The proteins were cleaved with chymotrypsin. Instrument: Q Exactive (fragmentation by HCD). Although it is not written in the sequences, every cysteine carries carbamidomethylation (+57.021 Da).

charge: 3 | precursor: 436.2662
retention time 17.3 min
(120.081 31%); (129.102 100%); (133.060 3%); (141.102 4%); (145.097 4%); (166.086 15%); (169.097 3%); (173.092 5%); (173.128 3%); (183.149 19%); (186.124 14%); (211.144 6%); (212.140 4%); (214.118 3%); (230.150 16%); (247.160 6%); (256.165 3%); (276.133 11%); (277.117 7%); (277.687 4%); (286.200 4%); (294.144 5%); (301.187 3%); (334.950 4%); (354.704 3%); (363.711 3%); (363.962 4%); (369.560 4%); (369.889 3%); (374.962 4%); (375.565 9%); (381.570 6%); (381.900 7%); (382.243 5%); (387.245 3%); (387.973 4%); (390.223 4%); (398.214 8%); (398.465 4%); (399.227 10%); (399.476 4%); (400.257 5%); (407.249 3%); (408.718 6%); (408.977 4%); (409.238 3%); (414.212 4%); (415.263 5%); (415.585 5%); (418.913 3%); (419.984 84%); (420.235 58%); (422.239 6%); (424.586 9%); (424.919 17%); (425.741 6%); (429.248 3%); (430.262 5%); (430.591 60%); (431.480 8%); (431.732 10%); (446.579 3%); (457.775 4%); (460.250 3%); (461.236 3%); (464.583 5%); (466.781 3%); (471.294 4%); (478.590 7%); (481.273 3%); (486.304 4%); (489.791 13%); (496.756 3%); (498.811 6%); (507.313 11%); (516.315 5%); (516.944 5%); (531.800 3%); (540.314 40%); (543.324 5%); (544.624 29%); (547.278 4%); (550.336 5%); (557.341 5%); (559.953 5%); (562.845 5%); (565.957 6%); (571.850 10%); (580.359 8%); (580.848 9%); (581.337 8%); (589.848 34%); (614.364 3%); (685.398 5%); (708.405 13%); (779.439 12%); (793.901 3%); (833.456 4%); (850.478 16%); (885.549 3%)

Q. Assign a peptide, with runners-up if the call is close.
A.
#1 KVTKAAGTKKQF [99%]

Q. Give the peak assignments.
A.
430.591 → prec-17^3
540.314 → y10^2
589.848 → y11^2
120.081 → immonium F
850.478 → y8
166.086 → y1
489.791 → y9^2
708.405 → y6
779.439 → y7
276.133 → y2-18
580.848 → y11-18^2
581.337 → y11-17^2
277.117 → y2-17
498.811 → b10-17^2
211.144 → b2-17
422.239 → y3
425.741 → y8^2
400.257 → VTKA internal
430.262 → prec-18^3
415.263 → GTKK internal
550.336 → y4
562.845 → b11-17^2
294.144 → y2
390.223 → y7^2
486.304 → TKKQ internal
833.456 → y8-17
256.165 → b5-17^2
885.549 → b9
354.704 → y6^2
481.273 → y9-17^2
531.800 → y10-17^2
301.187 → TKA internal

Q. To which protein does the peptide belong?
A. Small ribosomal subunit protein uS17 (RPS11, P62280), residues 144 to 155.

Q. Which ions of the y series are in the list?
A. y1, y2, y3, y4, y6, y7, y8, y9, y10 and y11.

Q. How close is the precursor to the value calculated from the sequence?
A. The calculated value is m/z 436.2662, and the resulting error is -0.1 ppm.

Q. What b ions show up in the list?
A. b9.